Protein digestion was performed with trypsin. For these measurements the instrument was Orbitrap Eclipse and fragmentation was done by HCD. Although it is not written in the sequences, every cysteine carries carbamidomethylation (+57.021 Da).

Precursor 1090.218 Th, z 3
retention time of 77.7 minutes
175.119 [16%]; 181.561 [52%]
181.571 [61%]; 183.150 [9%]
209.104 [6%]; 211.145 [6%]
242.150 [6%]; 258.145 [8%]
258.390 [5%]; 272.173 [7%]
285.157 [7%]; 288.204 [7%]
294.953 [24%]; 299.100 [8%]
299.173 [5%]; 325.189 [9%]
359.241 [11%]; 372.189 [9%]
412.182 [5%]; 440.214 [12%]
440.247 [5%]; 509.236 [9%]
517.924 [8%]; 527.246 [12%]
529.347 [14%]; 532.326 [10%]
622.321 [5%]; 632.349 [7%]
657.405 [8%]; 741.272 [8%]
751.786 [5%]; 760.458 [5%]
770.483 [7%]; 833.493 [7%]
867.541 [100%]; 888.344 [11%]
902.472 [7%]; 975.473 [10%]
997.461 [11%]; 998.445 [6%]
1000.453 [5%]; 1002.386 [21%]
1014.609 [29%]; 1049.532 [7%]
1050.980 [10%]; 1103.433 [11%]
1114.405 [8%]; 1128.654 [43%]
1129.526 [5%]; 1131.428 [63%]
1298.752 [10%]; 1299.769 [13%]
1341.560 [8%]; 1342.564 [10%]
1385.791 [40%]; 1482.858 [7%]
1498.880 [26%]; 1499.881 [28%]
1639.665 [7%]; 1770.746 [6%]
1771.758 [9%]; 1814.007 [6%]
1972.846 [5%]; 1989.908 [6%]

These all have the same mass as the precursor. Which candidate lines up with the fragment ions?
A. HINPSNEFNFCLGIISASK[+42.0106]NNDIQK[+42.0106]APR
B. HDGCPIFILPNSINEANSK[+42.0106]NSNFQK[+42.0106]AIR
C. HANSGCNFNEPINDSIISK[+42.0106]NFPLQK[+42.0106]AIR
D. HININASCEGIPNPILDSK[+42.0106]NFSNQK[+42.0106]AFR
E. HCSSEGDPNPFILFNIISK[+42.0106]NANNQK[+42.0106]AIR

The answer is C. The matched b and y ions number 3 for A, 5 for B, 20 for C, 1 for D and 6 for E.

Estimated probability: 90%
Fragment matches:
m/z 175.119: y1
m/z 183.150: PI-CO internal
m/z 209.104: b2
m/z 211.145: PI internal
m/z 242.150: LQ internal
m/z 258.145: SK[+42.0106] internal
m/z 285.157: K[+42.0106]N internal
m/z 288.204: y2
m/z 299.173: QK[+42.0106] internal
m/z 325.189: PIN internal
m/z 359.241: y3
m/z 372.189: SK[+42.0106]N internal
m/z 440.214: PIND internal
m/z 527.246: PINDS internal
m/z 529.347: y4
m/z 657.405: y5
m/z 741.272: b7
m/z 770.483: y6
m/z 867.541: y7
m/z 888.344: b8
m/z 1002.386: b9
m/z 1014.609: y8
m/z 1103.433: a10
m/z 1114.405: b10-NH3
m/z 1128.654: y9
m/z 1131.428: b10
m/z 1298.752: y10
m/z 1341.560: b12
m/z 1342.564: b12 isotope
m/z 1385.791: y11
m/z 1498.880: y12
m/z 1499.881: y12 isotope
m/z 1639.665: b15-H2O
m/z 1770.746: b16
m/z 1771.758: b16 isotope
m/z 1814.007: y15